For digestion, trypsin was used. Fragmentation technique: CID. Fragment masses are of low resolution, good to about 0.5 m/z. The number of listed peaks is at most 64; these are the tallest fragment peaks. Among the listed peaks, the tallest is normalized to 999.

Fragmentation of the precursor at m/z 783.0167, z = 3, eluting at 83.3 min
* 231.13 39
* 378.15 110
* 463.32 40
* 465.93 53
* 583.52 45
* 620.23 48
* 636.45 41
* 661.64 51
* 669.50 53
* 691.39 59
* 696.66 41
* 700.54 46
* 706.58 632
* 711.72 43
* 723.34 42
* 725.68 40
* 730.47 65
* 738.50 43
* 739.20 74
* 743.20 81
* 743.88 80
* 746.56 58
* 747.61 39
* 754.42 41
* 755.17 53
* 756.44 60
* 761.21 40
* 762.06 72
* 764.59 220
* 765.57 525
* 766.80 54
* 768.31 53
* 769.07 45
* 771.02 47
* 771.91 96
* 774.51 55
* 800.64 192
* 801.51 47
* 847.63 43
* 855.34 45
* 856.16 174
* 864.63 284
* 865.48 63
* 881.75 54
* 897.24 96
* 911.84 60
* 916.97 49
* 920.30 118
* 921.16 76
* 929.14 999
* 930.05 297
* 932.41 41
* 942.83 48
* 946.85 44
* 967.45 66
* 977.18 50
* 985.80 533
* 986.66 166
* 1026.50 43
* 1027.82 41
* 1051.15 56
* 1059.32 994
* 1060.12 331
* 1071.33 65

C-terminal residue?
R = arginine.

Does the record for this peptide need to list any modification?
Yes, namely oxidation on M9.

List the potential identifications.
TEFIEQDYM(ox)DEDEIRIER 99%

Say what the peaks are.
231.13: b2; 378.15: b3; 620.23: b5; 706.58: y16(3+); 743.20: y11(2+) or y17-H2O(3+); 800.64: y12(2+); 864.63: y13(2+); 920.30: y14-NH3(2+) or y14-H2O(2+); 929.14: y14(2+); 985.80: y15(2+); 1059.32: y8